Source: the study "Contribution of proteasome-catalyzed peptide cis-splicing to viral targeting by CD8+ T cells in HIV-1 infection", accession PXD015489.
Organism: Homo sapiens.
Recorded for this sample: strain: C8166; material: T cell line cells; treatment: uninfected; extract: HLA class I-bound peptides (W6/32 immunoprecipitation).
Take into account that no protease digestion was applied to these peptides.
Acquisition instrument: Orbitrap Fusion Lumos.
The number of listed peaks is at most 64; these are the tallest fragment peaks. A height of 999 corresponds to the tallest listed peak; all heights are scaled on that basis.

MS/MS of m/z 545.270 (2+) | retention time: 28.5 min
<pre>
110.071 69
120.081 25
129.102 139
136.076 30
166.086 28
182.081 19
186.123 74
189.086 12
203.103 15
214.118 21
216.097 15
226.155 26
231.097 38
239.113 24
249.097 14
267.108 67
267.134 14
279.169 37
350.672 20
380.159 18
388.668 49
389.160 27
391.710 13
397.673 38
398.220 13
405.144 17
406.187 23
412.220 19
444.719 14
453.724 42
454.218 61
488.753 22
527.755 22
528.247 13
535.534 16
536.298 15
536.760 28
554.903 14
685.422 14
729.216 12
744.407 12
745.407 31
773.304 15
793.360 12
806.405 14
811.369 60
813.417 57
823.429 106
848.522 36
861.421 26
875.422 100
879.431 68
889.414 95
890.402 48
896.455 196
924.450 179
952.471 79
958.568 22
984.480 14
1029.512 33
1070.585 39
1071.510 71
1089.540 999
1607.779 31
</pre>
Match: HEATRDTIF
Estimated confidence: possible
Alternative assignments: HESKNSQLF, unlikely
Observed mass: 1088.525 Da
Interpreted peaks, assuming the first: 896.46 is a8, 924.45 is b8, 823.43 is y7, 952.47 is y8, 110.07 is H immonium, 267.11 is b2, 454.22 is b8-NH3 2+, 811.37 is b7, 453.72 is b8-H2O 2+, 397.67 is b7-NH3 2+, 279.17 is y2, 536.76 is precursor-NH3 2+, 166.09 is y1, 120.08 is F immonium, 239.11 is a2, 406.19 is b7 2+, 412.22 is y7 2+, 249.10 is b2-H2O, 806.41 is y7-NH3, 793.36 is b7-H2O